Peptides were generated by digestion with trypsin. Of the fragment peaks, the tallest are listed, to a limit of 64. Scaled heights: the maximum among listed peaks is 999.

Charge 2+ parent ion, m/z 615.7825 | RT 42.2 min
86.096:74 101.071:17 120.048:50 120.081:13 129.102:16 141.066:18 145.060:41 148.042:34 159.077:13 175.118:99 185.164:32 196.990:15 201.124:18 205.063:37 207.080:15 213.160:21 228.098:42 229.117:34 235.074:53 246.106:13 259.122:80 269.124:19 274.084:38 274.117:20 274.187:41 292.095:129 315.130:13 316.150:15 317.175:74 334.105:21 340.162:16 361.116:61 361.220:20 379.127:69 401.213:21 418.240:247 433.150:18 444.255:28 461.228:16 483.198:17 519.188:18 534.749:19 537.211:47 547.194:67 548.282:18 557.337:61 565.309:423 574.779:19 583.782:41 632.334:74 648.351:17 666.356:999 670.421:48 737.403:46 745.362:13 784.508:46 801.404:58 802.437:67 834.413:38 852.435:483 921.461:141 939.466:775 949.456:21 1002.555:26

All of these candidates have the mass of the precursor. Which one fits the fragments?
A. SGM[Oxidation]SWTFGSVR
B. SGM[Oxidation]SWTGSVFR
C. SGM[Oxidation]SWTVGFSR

Selected: A, SGM[Oxidation]SWTFGSVR. Ion matches (b and y): 11 for A, 8 for B and 8 for C.

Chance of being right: 99%
Peak annotations: y1+ 175.118, y2+ 274.187, y3+ 361.220, y4+ 418.240, y5+ 565.309, y6+ 666.356, y7+ 852.435, y8+ 939.466, b2+ 145.060, b3+ 292.095, b4+ 379.127, y4-NH3+ 401.213, y5-NH3+ 548.282, y6-H2O+ 648.351, y8-H2O+ 921.461, y8-H2O++ 461.228, y9-H2O++ 534.749, b3-CH4SO+ 228.098, b3-H2O+ 274.084, b4-CH4SO+ 315.130, b4-H2O+ 361.116, b5-H2O+ 547.194, parent-CH4SO++ 583.782, int. GM[Oxidation] 205.063, int. M[Oxidation]S-CO 207.080, int. M[Oxidation]S 235.074, int. SW 274.117, imm. F 120.081